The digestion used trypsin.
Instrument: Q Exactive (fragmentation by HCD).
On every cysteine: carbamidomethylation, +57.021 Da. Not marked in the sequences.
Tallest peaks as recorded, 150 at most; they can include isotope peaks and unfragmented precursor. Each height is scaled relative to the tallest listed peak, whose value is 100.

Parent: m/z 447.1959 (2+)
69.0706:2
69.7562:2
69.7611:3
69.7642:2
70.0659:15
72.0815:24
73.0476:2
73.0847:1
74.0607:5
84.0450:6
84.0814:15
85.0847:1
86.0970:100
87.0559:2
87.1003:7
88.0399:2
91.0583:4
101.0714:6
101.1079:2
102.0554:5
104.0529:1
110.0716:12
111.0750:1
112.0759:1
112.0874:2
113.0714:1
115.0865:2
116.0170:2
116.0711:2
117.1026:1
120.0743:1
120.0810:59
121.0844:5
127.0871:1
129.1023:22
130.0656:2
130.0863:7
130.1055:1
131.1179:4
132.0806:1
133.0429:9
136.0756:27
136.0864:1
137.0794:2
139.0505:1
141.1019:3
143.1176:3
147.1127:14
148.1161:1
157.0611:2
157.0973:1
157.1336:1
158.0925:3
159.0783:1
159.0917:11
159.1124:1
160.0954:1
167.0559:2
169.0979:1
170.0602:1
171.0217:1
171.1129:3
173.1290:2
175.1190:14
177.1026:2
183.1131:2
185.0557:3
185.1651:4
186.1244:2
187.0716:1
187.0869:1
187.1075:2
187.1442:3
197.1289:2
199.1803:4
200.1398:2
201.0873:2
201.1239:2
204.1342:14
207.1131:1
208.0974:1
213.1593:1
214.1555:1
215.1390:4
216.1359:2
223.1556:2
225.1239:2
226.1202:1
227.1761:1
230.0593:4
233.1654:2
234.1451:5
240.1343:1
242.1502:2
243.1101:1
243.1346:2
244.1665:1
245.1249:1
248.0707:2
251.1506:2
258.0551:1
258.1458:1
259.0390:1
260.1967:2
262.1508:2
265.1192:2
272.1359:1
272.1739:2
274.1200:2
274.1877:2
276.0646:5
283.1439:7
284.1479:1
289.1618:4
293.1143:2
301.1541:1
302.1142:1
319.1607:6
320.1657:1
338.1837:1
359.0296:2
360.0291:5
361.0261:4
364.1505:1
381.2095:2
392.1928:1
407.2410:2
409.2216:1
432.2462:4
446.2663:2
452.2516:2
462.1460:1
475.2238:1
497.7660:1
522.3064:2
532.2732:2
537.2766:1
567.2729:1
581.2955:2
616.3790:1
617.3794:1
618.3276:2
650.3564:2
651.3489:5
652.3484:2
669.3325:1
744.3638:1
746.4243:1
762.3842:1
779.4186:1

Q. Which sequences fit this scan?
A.
#1 CDWLDGK: confident

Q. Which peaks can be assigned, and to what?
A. K-NH3 immonium at 84.0814; K-NH3 immonium isotope at 85.0847; L/I immonium at 86.0970; L/I immonium isotope at 87.1003; D immonium at 88.0399; K immonium at 101.1079; y(1)-H2O at 129.1023; y(1)-NH3 at 130.0863; y(1)-H2O isotope at 130.1055; a(1) at 133.0429; y(1) at 147.1127; y(1) isotope at 148.1161; W immonium at 159.0917; W immonium isotope at 160.0954; y(2)-H2O at 186.1244; y(2)-NH3 at 187.1075; y(2) at 204.1342; a(2) at 248.0707; b(2)-H2O at 258.0551; b(2) at 276.0646; y(3)-H2O at 301.1541; y(3) at 319.1607; y(3) isotope at 320.1657; y(4) at 432.2462; b(3) at 462.1460; y(5) at 618.3276

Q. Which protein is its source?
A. Peptidyl-prolyl cis-trans isomerase H (PPIH, O43447), residues 131 to 137.

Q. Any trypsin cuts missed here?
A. Missed sites: 0.